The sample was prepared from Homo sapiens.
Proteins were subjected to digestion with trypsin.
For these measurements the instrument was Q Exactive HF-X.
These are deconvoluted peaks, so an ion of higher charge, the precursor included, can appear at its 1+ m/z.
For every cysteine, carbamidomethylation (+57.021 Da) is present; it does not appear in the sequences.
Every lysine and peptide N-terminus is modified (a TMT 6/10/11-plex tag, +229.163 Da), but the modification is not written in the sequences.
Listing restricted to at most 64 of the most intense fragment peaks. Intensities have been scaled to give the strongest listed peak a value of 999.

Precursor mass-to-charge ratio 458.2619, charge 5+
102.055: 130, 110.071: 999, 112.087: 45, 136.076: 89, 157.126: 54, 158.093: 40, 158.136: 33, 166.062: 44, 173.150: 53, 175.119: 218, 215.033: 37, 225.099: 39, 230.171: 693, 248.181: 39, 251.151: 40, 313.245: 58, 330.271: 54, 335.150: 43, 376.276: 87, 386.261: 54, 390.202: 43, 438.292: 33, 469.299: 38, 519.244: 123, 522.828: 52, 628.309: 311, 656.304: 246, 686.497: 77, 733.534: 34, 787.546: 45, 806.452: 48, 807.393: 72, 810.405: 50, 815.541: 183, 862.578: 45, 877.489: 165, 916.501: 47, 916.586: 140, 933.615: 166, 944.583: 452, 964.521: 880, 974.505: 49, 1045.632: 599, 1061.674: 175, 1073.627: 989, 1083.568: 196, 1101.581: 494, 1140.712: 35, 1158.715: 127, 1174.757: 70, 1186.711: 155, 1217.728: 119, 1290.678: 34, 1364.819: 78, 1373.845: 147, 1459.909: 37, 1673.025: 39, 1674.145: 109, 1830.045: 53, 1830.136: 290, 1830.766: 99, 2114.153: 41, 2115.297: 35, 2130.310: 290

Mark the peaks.
immonium E 102.055
immonium H 110.071
immonium R-NH3 112.087
y1-NH3 158.093
y1 175.119
internal HS 225.099
intact tag 230.171
internal IH 251.151
y2 335.150
b2 686.497
a3 787.546
y4 806.452
b3 815.541
y5 877.489
a4 916.586
b4 944.583
y6 964.521
a5 1045.632
b5 1073.627
y7-H2O 1083.568
y7 1101.581
a6 1158.715
b6 1186.711

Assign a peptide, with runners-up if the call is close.
VKEEEIHSANKCR - secure

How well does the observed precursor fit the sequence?
Calculated m/z 458.2617 implies an error of +0.4 ppm.

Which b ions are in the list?
b2, b3, b4, b5 and b6.

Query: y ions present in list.
y1, y2, y4, y5, y6 and y7.

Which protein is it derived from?
Rho guanine nucleotide exchange factor 10-like protein (ARHGEF10L, Q9HCE6), residues 701 to 713.